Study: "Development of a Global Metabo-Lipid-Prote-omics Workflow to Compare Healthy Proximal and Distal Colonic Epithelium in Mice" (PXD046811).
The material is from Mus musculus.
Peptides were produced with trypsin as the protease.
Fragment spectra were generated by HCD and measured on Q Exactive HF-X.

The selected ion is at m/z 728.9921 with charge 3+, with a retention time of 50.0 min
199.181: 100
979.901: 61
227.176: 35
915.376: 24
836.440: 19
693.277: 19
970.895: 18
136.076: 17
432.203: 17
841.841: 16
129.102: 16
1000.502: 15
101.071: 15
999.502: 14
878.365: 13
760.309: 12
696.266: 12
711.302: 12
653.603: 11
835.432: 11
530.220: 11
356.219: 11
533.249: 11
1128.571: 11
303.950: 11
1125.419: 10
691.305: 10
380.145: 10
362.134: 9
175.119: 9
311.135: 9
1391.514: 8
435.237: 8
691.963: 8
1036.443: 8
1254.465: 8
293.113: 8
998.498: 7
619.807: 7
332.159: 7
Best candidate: LIEFYKHESC[+57.0215]GQC[+57.0215]TPC[+57.0215]R
ID confidence: confident, 99%
Theoretical neutral mass: 2183.9551 Da; Precursor mass error: -0.3 ppm; Protein: NADH dehydrogenase [ubiquinone] flavoprotein 1, mitochondrial (Ndufv1, Q91YT0)
Peak assignments: 199.181 [a2+] | 979.901 [y15++] | 227.176 [b2+] | 915.376 [y14++] | 693.277 [y5+] | 970.895 [y15-H2O++] | 136.076 [imm. Y] | 432.203 [y3+] | 841.841 [y13++] | 101.071 [imm. Q] | 878.365 [y7+] | 760.309 [y12++] | 696.266 [y11++] | 653.603 [y15+++] | 356.219 [b3+] | 533.249 [y4+] | 1125.419 [y9+] | 175.119 [y1+] | 1391.514 [y11+] | 1036.443 [y16++] | 1254.465 [y10+]